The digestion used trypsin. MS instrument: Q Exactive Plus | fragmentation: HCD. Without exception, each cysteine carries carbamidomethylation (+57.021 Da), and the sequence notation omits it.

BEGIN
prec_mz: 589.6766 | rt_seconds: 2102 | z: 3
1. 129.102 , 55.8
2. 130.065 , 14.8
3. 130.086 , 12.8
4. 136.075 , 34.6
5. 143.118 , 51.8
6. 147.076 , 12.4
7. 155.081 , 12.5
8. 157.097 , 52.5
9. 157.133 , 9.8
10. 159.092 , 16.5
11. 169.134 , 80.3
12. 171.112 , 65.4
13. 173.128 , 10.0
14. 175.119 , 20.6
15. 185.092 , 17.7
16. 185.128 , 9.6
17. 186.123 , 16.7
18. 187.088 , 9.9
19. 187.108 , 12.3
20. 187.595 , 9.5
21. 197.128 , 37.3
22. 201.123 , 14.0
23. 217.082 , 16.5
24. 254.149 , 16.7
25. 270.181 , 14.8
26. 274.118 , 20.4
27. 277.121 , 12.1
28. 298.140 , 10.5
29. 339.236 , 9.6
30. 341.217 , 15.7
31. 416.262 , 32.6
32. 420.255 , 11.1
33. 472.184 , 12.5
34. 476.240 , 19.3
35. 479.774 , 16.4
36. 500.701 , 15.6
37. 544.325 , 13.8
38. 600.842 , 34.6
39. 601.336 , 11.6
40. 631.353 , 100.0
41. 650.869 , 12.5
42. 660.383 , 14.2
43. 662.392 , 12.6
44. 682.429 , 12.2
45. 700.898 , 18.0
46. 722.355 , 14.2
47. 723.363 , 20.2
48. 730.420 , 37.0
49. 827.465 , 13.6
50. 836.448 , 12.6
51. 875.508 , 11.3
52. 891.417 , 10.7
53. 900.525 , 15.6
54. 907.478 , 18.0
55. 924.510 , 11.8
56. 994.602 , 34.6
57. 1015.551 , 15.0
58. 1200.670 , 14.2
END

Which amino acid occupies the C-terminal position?
Arginine, written R.

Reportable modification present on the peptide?
The answer is no.

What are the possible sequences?
LGPVTVGKDGIVSQGAIR, 99%

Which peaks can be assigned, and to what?
143.118 → a2
171.112 → b2
175.119 → y1
254.149 → internal GPV
270.181 → internal GIV
416.262 → y4
544.325 → y5
600.842 → y12^2+
631.353 → y6
700.898 → y14^2+
730.420 → y7
827.465 → y17^2+
900.525 → y9
907.478 → b10-NH3
924.510 → b10
1015.551 → y10
1200.670 → y12